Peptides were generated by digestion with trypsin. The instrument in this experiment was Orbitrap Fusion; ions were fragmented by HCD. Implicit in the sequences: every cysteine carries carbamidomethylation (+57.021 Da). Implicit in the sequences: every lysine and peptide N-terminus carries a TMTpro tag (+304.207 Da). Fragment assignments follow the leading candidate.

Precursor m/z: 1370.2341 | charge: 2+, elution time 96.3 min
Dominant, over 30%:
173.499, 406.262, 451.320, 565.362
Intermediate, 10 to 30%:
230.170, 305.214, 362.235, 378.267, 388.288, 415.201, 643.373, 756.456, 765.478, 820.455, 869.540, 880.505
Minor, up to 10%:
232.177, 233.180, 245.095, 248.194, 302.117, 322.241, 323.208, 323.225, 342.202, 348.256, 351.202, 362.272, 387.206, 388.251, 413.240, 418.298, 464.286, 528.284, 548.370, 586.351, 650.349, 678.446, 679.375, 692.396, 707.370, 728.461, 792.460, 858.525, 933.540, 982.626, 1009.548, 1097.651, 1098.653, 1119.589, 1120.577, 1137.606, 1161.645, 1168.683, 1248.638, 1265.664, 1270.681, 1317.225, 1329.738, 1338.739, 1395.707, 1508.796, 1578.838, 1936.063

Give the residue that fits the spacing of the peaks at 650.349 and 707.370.
The spacing comes out at 57.021. That corresponds to glycine (G), residue mass 57.021.

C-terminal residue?
K = lysine.

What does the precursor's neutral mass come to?
First m/z − 1.00728, then × 2: 2738.454 Da.

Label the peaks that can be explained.
y1 at 451.32, y2 at 565.36, y3 at 678.45, y4 at 765.48, y5 at 880.51, y6 at 1009.55, y7 at 1137.61, y8 at 1265.66, y11 at 1578.84, b1 at 406.26, b3 at 650.35, b4 at 707.37, b5 at 820.46, b6 at 933.54, b8 at 1161.65, y7-H2O at 1119.59, y7-NH3 at 1120.58, y8-NH3 at 1248.64, b3-CH4SO at 586.35, b4-CH4SO at 643.37, b5-CH4SO at 756.46, b6-CH4SO at 869.54, b7-CH4SO at 982.63, b8-CH4SO at 1097.65, b9-CH4SO at 1168.68, a1 at 378.27, a4 at 679.38, a5 at 792.46, int PM(ox) at 245.10, int PM(ox)G at 302.12, int ILD at 342.20, int ILDA at 413.24, int PM(ox)GI at 415.20, int PM(ox)GII at 528.28, cleaved tag at 305.21, b8-CH4SO 13C at 1098.65

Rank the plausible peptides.
TPM(ox)GIILDALEQQEDSINK 99%

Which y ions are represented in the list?
y1, y2, y3, y4, y5, y6, y7, y8 and y11.